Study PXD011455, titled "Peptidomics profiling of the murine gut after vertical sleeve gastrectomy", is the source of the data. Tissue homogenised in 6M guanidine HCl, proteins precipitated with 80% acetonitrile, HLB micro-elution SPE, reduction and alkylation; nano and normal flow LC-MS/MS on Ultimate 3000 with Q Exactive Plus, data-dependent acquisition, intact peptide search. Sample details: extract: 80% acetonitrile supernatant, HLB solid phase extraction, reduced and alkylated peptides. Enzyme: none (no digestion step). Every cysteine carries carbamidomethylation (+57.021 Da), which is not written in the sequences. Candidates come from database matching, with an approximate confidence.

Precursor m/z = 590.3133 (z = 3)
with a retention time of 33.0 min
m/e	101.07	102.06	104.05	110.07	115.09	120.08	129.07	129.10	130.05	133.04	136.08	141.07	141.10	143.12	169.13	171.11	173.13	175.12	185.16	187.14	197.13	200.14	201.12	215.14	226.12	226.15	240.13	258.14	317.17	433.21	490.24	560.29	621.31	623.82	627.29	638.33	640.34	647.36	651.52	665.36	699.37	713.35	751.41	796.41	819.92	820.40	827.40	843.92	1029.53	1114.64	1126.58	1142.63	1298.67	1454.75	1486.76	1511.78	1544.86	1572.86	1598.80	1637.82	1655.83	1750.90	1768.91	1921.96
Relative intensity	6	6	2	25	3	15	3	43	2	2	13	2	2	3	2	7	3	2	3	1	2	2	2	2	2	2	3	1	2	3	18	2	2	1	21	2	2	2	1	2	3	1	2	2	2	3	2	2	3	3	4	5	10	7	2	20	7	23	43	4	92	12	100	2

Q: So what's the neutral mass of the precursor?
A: First m/z − 1.00728, then × 3: 1767.918 Da.

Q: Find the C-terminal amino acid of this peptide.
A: R (arginine).

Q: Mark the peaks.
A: imm H 110.07; imm F 120.08; a2 143.12; b2 171.11; int. SI-CO 173.13; y1 175.12; int. SI 201.12; b3-H2O 240.13; b3 258.14; y5 433.21; y6 490.24; y7 627.29; b13^2+ 640.34; y14^2+ 699.37; y18-NH3^2+ 819.92; y9 827.40; b11 1029.53; b12 1142.63; y13 1298.67; y15 1454.75; y16 1511.78; y17 1598.80; y18-H2O 1637.82; y18 1655.83; precursor 1768.91

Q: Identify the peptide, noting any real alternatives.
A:
1) IGSGGVFRAPSIHGGSGGR (confident)

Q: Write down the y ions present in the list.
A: y1, y5, y6, y7, y9, y13, y14, y15, y16, y17 and y18.